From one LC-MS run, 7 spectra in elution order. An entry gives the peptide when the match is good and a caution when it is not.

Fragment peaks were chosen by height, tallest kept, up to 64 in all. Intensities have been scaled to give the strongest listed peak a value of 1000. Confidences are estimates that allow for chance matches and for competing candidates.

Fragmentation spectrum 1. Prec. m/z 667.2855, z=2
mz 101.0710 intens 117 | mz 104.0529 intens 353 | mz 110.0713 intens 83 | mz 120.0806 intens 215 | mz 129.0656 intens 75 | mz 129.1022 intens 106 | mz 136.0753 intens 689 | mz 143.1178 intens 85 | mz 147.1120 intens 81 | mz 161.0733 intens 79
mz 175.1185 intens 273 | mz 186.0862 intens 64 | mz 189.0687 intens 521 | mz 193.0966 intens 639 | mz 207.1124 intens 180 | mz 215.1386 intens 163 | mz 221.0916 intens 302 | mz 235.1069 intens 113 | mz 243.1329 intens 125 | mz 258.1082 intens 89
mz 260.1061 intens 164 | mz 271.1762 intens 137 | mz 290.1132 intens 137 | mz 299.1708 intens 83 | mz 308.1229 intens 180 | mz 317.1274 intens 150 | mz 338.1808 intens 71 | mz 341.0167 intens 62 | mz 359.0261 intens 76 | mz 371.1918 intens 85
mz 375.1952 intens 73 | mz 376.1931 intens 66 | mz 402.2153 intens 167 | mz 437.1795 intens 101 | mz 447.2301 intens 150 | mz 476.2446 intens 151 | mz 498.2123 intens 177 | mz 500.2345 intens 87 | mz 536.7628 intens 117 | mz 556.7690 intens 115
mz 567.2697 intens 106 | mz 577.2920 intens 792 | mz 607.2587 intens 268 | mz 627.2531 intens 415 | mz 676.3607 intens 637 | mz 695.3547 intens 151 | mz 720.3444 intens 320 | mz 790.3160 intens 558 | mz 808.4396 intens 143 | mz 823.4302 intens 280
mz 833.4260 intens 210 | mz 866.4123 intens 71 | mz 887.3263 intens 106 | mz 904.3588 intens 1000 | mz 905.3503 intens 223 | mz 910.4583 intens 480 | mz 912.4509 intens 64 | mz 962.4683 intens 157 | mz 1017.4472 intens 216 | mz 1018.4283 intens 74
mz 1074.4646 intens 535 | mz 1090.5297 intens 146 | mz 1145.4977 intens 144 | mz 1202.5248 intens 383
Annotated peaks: 175.12 y1; 338.18 y2; 498.21 y3; 627.25 y4; 790.32 y5; 904.36 y6; 1017.45 y7; 1074.46 y8; 1145.50 y9; 1202.52 y10; 189.07 b2; 260.11 b3; 317.13 b4; 887.33 y6-NH3; 161.07 a2; 101.07 GA-CO internal; 129.07 GA internal; 186.09 GAG internal; 299.17 GAGL internal; 104.05 immonium M; 136.08 immonium Y
Leading candidate: MGAGLNYEC[+57.0215]YR
Conf.: high, 99%

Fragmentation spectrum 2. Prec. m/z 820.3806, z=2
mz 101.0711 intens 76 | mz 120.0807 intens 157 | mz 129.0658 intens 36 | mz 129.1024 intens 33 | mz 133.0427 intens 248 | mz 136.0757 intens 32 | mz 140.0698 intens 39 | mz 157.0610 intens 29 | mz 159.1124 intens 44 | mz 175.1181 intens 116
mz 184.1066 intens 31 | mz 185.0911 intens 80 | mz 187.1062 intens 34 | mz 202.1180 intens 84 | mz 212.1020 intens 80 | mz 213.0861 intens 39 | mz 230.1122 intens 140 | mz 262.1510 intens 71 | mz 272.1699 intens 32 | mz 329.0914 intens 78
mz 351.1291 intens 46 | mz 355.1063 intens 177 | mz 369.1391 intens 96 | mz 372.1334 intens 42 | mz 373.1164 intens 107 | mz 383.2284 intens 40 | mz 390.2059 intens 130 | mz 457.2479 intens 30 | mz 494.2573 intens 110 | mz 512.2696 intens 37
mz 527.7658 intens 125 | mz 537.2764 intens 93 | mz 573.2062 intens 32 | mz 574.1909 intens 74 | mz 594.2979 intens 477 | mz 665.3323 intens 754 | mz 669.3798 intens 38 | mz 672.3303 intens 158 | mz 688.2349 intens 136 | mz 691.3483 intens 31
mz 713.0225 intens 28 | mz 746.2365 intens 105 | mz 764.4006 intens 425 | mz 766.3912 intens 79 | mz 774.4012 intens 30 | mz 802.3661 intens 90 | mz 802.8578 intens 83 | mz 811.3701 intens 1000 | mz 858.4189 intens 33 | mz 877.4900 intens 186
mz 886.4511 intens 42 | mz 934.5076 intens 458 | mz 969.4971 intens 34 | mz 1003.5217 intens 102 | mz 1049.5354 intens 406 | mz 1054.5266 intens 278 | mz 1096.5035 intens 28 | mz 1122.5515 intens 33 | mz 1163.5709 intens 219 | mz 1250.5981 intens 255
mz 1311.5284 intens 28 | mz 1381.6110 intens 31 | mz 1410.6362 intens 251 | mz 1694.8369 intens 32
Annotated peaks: 175.12 y1; 262.15 y2; 390.21 y3; 537.28 y4; 594.30 y5; 665.33 y6; 764.40 y7; 877.49 y8; 934.51 y9; 1049.54 y10; 1163.57 y11; 1250.60 y12; 1410.64 y13; 230.11 b2; 212.10 b2-H2O; 213.09 b2-NH3; 372.13 b3-H2O; 373.12 b3-NH3; 573.21 b5-H2O; 574.19 b5-NH3; 688.23 b6-H2O; 746.24 b7-NH3; 101.07 a1; 202.12 a2; 811.37 precursor-H2O(2+); 129.07 AG internal; 120.08 immonium F; 133.04 immonium C(cam)
Leading candidate: QTC[+57.0215]SNN[+0.9840]GLVAGFQSR
Conf.: high, 99%

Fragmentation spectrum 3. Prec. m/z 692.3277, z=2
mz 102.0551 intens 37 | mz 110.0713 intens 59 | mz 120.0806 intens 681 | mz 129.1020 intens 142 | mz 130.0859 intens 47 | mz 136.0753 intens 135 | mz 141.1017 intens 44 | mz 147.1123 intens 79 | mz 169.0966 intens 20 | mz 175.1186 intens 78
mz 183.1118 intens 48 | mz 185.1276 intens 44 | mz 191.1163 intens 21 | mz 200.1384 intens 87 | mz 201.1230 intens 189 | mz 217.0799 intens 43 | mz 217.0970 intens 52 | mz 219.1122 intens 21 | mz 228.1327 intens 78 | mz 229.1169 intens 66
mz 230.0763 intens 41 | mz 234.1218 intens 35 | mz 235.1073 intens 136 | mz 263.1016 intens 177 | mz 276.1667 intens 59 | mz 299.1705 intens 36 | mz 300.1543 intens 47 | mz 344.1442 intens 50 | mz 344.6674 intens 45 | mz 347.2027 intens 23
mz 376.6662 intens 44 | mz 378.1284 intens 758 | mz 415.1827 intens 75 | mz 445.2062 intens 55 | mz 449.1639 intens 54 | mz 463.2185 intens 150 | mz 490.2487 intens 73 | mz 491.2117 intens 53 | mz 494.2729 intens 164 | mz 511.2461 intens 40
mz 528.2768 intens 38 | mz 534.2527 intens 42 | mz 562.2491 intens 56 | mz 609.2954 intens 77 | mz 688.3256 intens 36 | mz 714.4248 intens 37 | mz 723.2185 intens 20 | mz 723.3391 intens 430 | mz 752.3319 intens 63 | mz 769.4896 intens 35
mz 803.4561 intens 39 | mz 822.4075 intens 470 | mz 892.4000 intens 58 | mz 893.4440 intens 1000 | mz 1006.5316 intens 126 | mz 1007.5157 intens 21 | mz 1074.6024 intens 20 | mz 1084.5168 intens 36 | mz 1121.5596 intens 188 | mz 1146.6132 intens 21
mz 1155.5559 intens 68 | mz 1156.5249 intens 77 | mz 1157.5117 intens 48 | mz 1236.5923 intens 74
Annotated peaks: 175.12 y1; 276.17 y2; 347.20 y3; 494.27 y4; 609.30 y5; 723.34 y6; 822.41 y7; 893.44 y8; 1006.53 y9; 1121.56 y10; 1236.59 y11; 263.10 b2; 378.13 b3; 491.21 b4; 562.25 b5; 235.11 a2; 463.22 a4; 534.25 a5; 185.13 IA internal; 191.12 FA-CO internal; 201.12 DI-CO internal; 219.11 FA internal; 229.12 DI internal; 230.08 ND internal; 300.15 DIA internal; 344.14 DDI internal; 415.18 DDIA internal; 120.08 immonium F
Leading candidate: FDDIAVNDFATR
Conf.: high, 99%

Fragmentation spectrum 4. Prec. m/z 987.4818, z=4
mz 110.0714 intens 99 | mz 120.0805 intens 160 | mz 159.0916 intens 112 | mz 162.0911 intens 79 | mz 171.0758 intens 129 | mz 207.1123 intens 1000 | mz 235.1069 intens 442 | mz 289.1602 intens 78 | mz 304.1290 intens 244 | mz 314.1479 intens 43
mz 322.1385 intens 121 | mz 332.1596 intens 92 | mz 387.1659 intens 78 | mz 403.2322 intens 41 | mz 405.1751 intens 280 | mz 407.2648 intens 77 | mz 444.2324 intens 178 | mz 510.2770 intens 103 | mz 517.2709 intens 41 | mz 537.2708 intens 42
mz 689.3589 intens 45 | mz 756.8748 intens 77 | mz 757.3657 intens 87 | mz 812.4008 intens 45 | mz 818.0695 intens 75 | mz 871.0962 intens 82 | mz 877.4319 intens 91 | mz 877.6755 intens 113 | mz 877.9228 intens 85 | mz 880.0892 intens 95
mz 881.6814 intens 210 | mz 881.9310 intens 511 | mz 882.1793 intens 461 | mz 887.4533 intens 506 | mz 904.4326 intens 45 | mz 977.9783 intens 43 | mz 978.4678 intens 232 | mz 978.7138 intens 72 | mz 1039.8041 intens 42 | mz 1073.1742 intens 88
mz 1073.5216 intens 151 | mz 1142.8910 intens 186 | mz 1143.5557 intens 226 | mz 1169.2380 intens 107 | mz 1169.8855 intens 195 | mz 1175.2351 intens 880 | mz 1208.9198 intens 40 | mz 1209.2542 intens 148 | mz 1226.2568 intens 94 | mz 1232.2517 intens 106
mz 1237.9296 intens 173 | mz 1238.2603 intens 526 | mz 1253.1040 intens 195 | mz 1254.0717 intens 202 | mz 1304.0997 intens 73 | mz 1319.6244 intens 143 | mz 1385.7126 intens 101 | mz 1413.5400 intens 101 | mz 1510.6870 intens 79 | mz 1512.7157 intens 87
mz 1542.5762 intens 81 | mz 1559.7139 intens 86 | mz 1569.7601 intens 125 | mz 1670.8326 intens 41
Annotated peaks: 517.27 y5; 689.36 y7; 887.45 y9; 444.23 y9(2+); 1073.52 y10; 537.27 y10(2+); 1512.72 y15; 756.87 y15(2+); 1569.76 y16; 1670.83 y17; 904.43 y18(2+); 1253.10 y26(2+); 1142.89 y35(3+); 1175.24 y36(3+); 1208.92 y37(3+); 1237.93 y38(3+); 235.11 b2; 322.14 b3; 304.13 b3-H2O; 405.18 b4-H2O; 207.11 a2; 407.26 PPLV internal; 110.07 immonium H; 120.08 immonium F; 159.09 immonium W; 1209.25 y37(3+) isotope; 1238.26 y38(3+) isotope
Leading candidate: SFSTPPLVVSSTHTPSNGPSSAHTGPPSSAWPTTAGTSPR at M+1
Conf.: medium, 80%
Alternatives: SFSTPPLVVSSTHTPSN[+0.9840]GPSSAHTGPPSSAWPTTAGTSPR (very low, 10%)
A deamidated peptide is hard to tell from a heavier isotope of the unmodified one.

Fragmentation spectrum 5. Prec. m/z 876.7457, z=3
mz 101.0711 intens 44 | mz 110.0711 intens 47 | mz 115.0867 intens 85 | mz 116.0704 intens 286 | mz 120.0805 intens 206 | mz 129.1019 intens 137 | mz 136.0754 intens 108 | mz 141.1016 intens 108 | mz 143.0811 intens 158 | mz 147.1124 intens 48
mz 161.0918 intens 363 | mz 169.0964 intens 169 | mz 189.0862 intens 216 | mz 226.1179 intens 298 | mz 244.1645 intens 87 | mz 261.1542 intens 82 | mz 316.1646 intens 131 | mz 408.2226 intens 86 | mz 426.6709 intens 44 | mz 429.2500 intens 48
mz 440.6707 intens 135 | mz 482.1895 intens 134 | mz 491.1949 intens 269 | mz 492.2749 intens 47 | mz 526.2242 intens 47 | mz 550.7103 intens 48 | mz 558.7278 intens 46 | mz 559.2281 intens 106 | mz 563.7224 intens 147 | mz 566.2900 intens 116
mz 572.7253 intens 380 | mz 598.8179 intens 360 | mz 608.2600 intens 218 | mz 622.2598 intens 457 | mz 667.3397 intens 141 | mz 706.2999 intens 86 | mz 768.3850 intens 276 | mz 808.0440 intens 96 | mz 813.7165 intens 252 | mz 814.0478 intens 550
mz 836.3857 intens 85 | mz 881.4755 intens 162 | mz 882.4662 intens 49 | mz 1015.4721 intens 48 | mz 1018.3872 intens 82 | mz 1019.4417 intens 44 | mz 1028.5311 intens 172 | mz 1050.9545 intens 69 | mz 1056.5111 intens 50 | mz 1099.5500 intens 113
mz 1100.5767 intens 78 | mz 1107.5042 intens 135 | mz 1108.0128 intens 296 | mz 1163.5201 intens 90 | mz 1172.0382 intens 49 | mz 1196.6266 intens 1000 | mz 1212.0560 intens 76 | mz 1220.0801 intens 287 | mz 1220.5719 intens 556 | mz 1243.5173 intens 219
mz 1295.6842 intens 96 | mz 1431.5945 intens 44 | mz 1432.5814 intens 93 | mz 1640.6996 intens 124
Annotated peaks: 147.11 y1; 261.15 y2; 408.22 y3; 566.29 y5; 667.34 y6; 768.39 y7; 881.48 y8; 1028.53 y9; 1196.63 y11; 598.82 y11(2+); 1295.68 y12; 1107.50 y20(2+); 1220.08 y22(2+); 813.72 y22(3+); 189.09 b2; 1431.59 b13; 129.10 y1-H2O; 161.09 a2; 316.16 PAF internal; 429.25 PAFI internal; 526.22 PQGQD internal; 101.07 immonium Q; 110.07 immonium H; 120.08 immonium F; 136.08 immonium Y; 814.05 y22(3+) isotope; 1108.01 y20(2+) isotope; 1220.57 y22(2+) isotope
Leading candidate: STPQGQDC[+57.0215]GHTYVPAFITTSAFNK at M+1
Conf.: fairly high, 90%

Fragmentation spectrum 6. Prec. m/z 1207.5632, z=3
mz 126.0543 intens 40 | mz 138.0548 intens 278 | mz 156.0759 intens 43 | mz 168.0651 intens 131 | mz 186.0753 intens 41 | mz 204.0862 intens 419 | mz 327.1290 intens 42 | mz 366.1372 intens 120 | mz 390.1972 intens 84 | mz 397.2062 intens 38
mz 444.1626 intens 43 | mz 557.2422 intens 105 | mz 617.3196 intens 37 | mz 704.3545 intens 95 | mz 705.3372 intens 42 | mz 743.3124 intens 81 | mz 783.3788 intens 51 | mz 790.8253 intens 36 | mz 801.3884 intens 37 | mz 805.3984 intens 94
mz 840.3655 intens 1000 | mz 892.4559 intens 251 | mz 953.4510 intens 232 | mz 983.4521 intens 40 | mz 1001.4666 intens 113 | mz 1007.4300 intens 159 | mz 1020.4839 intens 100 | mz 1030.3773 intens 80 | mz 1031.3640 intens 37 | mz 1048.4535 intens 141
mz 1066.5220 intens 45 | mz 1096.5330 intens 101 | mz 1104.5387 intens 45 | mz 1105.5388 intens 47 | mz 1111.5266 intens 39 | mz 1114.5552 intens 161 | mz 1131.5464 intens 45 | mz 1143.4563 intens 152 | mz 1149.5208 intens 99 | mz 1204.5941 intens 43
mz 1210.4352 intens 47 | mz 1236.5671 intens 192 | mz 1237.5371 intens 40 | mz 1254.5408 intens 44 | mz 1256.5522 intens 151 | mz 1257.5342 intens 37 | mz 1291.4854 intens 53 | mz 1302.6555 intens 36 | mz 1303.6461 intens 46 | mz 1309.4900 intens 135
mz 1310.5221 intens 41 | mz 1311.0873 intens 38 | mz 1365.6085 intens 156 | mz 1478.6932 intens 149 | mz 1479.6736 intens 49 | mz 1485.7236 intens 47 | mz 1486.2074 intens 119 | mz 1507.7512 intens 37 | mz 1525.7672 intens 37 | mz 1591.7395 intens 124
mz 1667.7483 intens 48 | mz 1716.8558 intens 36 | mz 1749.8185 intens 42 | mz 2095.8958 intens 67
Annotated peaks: 156.08 y1; 444.16 y3; 557.24 y4; 743.31 y6; 840.37 y7; 953.45 y8; 1066.52 y9; 2095.90 y18; 1048.45 y18(2+); 801.39 b8; 1001.47 b10; 1114.56 b11; 1525.77 b15; 783.38 b8-H2O; 983.45 b10-H2O; 1096.53 b11-H2O; 1507.75 b15-H2O; 397.21 LPGE internal
Leading candidate: EALSLGTEAELPNSLPGDDQDEC[+57.0215]LLLPGELC[+57.0215]QH
Conf.: fairly high, 90%

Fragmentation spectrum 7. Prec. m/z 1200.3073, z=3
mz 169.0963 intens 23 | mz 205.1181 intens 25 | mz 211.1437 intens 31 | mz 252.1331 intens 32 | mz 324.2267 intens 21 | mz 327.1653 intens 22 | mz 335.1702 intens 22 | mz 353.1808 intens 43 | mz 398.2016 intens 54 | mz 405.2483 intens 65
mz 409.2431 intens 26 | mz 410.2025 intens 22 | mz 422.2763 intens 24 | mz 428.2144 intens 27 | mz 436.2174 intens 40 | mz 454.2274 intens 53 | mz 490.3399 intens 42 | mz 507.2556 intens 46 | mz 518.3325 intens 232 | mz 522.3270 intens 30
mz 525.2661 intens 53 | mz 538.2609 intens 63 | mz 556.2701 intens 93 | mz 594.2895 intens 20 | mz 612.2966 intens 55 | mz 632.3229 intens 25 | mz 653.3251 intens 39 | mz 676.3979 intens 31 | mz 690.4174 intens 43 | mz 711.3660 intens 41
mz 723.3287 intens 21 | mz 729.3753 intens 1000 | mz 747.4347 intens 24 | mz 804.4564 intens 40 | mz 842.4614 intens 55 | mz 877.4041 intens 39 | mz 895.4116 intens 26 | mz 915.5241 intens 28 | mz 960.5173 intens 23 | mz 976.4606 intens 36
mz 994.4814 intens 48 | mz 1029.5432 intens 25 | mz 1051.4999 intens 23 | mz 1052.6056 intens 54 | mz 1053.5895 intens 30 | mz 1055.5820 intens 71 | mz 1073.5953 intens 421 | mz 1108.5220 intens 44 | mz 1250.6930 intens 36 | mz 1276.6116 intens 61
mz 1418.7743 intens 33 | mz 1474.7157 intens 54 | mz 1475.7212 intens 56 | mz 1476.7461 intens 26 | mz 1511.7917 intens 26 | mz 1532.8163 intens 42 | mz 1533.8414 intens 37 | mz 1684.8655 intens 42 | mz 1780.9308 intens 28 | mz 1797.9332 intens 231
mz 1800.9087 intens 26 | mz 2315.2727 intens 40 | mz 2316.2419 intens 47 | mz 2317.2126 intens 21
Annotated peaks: 205.12 y2; 632.32 y7; 729.38 y8; 842.46 y9; 1052.61 y11; 1250.69 y13; 1418.77 y15; 1532.82 y17; 327.17 b4; 428.21 b5; 556.27 b6; 653.33 b7; 960.52 b10; 1073.60 b11; 711.37 y8-H2O; 410.20 b5-H2O; 538.26 b6-H2O; 1055.58 b11-H2O; 169.10 PA internal; 211.14 PL internal; 324.23 PLL internal; 353.18 PPSA internal; 398.20 PATQ internal; 405.25 PPPL internal; 409.24 PTPL internal; 454.23 PPSAT internal; 518.33 PPPLL internal; 522.33 PTPLL internal; 525.27 PPSATA internal
Leading candidate: ASPATQPPPLLPPSATGPDATVGGPAPTPLLPPSATASV
Conf.: fairly high, 90%

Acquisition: Derived from Homo sapiens. Experimental condition: fraction: 02. Fragmentation = HCD.